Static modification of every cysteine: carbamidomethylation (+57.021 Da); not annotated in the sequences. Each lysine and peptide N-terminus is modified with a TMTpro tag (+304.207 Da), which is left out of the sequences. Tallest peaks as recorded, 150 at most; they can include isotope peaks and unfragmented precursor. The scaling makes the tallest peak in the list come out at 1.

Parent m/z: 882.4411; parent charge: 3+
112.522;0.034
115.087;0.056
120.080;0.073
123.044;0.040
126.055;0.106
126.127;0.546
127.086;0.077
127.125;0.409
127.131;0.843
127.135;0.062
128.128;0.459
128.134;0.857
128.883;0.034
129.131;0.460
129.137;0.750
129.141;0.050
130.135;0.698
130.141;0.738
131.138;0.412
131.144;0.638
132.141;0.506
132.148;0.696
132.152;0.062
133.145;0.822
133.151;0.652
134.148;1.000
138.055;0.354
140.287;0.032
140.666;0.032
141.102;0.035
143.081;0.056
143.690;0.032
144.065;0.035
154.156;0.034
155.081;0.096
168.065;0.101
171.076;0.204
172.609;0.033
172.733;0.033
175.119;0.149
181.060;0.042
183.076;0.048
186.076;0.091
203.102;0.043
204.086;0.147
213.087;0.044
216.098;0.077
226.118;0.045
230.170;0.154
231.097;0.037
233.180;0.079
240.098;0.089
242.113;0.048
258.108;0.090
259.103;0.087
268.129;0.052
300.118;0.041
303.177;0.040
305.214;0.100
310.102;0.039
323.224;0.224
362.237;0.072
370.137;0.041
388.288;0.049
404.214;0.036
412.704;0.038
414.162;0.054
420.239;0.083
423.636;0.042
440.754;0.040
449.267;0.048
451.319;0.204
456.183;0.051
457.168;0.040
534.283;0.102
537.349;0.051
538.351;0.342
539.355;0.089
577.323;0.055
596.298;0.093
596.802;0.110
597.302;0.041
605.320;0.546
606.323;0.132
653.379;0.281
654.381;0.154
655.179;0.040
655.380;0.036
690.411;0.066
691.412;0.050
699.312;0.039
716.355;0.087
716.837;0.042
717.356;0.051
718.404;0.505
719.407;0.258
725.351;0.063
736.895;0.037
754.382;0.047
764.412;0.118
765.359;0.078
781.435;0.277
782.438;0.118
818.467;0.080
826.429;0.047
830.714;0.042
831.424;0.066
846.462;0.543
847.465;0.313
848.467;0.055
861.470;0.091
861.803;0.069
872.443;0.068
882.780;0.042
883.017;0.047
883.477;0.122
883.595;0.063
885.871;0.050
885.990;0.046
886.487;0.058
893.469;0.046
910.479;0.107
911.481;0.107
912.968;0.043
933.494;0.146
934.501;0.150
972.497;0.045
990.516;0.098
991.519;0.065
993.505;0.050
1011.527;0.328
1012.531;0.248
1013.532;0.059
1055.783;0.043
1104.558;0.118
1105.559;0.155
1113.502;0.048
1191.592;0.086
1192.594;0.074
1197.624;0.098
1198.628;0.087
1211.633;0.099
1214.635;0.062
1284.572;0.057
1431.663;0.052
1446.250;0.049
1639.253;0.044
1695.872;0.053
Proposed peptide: DNALQSGNSQESVTEQDSK
Reliability: 0.99
Calculated monoisotopic mass: 2644.3073 Da
Precursor error: -2.2 ppm
Intensity explained: 77%
Cleavages seen: 16 of 18
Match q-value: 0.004
Observed mass: 2644.301 Da
Order not shown by the fragments: Q10-E11, S12-V13
Peak labels: reporter ion at 134.148 | reporter ion at 128.134 | reporter ion at 127.131 | reporter ion at 133.145 | reporter ion at 129.137 | reporter ion at 130.141 | reporter ion at 130.135 | reporter ion at 132.148 | reporter ion at 133.151 | reporter ion at 131.144 | reporter ion at 126.127 | b3 at 605.320 | b5 at 846.462 | reporter ion at 132.141 | b4 at 718.404 | reporter ion at 129.131 | reporter ion at 128.128 | reporter ion at 131.138 | reporter ion at 127.125 | y2 at 538.351 | y6 at 1011.527 | b5 iso1 at 847.465 | y3 at 653.379 | y4 at 781.435 | b4 iso1 at 719.407 | y6 iso1 at 1012.531 | y1 at 451.319 | b8 iso1 at 1105.559 | y3 iso1 at 654.381 | b6 iso1 at 934.501 | b6 at 933.494 | b3 iso1 at 606.323 | y4 iso1 at 782.438 | y4-17 at 764.412 | b8 at 1104.558 | y5 at 910.479 | y5 iso1 at 911.481 | b2 at 534.283 | intact tag at 305.214 | y8 at 1197.624 | b7 at 990.516 | int QE at 258.108 | int QE-18 at 240.098 | y2 iso1 at 539.355 | int SGN at 259.103 | y8 iso1 at 1198.628 | b9 at 1191.592 | b1 at 420.239 | a5 at 818.467 | int QS at 216.098 | b9 iso1 at 1192.594 | a4 at 690.411 | b7 iso1 at 991.519 | reporter ion at 127.135 | reporter ion at 132.152 | y6 iso2 at 1013.532 | a3 at 577.323 | b5 iso2 at 848.467 | b11-17 at 1431.663 | a4 iso1 at 691.412 | reporter ion at 129.141 | b7-18 at 972.497 | int TE-18 at 213.087 | int TE-28 at 203.102 | int TE at 231.097 | y3 iso2 at 655.380

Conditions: Sample source (organism): Homo sapiens. Proteolytic enzyme: trypsin. The measurements used Orbitrap Exploris 480 as the mass spectrometer and HCD for fragmentation.